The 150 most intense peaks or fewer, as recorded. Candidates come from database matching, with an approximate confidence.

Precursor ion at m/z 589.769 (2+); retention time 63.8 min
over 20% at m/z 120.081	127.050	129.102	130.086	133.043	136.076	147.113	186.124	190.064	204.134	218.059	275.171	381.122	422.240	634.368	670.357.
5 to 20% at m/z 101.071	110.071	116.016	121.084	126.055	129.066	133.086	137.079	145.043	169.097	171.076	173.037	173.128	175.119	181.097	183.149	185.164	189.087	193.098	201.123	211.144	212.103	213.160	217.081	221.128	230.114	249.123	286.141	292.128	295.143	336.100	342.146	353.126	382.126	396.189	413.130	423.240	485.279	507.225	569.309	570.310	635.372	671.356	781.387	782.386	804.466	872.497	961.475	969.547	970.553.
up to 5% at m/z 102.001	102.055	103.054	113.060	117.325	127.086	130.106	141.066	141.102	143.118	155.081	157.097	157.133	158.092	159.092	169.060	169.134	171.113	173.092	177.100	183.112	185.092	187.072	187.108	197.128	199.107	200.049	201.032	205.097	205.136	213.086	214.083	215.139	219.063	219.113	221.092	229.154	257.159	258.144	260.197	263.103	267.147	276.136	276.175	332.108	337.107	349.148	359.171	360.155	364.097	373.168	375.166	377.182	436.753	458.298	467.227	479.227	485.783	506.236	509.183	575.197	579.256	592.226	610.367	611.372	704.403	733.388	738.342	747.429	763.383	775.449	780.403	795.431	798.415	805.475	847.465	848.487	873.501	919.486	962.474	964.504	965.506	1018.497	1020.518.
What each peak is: imm(Q) (101.071), imm(F) (120.081), imm(F) isotope (121.084), AG internal (129.066), y1-H2O (129.102), y1-NH3 (130.086), y1-H2O isotope (130.106), a1 (133.043), imm(Y) (136.076), imm(Y) isotope (137.079), y1 (147.113), y2-H2O (186.124), y2-NH3 (187.108), a2 (190.064), GY-CO internal (193.098), b2-H2O (200.049), y2 (204.134), y2 isotope (205.136), QT-H2O internal (212.103), b2 (218.059), b2 isotope (219.063), FA internal (219.113), GY internal (221.092), TF-CO internal (221.128), QT internal (230.114), TF internal (249.123), y3-H2O (257.159), y3-NH3 (258.144), FF-CO internal (267.147), y3 (275.171), FAG internal (276.136), y3 isotope (276.175), YQ internal (292.128), FF internal (295.143), GYQ internal (349.148), a3 (353.126), QTF-H2O internal (359.171), QTF internal (377.182), b3 (381.122), b3 isotope (382.126), TFF internal (396.189), y4 (422.240), y4 isotope (423.240), TFFA internal (467.227), b4 (509.183), y5 (569.309), y5 isotope (570.310), y6 (670.357), y6 isotope (671.356), y7-H2O (780.403), y7-NH3 (781.387), y7-NH3 isotope (782.386), y7 (798.415), y8 (961.475), y8 isotope (962.474), y9 (1018.497)
Best hit: C(+57.02)GYQTFFAGK
P(correct): 99%
Formula: C54H75N13O15S | Monoisotopic mass: 1177.5226 Da | Matched intensity: 65% | Cleavages seen: 9 of 9 | From protein: N-acetylglucosamine-6-sulfatase (GNS, P15586) | Location: 140-149 | Taxon: Homo sapiens | Measured neutral mass: 1177.523 Da

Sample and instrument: The biological material was derived from Homo sapiens. Fragmentation was carried out by HCD.